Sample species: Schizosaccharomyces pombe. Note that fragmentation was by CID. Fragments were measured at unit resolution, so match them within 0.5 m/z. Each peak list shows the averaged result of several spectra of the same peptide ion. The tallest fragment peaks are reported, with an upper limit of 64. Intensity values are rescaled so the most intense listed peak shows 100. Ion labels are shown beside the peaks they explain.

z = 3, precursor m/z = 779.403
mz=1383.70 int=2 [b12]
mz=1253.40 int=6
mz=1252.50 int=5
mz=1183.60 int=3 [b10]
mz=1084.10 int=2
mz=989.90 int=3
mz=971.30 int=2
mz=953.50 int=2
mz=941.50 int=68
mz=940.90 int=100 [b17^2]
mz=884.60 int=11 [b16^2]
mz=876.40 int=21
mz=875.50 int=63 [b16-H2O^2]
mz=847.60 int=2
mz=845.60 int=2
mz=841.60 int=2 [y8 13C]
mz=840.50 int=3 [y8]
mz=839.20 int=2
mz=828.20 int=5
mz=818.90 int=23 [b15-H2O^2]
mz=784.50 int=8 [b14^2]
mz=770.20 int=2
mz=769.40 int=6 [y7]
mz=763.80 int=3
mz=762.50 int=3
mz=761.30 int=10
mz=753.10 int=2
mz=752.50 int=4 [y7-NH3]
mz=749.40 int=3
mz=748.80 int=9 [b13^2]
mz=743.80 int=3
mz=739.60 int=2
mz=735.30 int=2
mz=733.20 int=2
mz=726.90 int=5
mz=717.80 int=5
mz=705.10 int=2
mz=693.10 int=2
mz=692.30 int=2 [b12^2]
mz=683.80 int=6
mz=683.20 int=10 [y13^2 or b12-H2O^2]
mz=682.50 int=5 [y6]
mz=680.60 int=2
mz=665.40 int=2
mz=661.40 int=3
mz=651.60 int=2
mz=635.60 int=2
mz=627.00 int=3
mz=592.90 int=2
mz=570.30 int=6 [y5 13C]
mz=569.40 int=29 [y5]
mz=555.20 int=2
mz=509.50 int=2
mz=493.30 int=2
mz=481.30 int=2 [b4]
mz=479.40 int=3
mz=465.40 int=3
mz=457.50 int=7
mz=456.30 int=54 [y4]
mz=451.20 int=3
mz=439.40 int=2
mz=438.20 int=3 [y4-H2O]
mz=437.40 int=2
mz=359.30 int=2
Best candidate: YPGYM(+15.99)NNDLVSIIASLIPSPR (99%)
Mods: oxidation on M5; Elemental formula: C105H166N26O32S; Share of listed intensity explained: 61%; Stretches of unproven order: Y1-Y4, M5-V10, S11-I12, P18-R21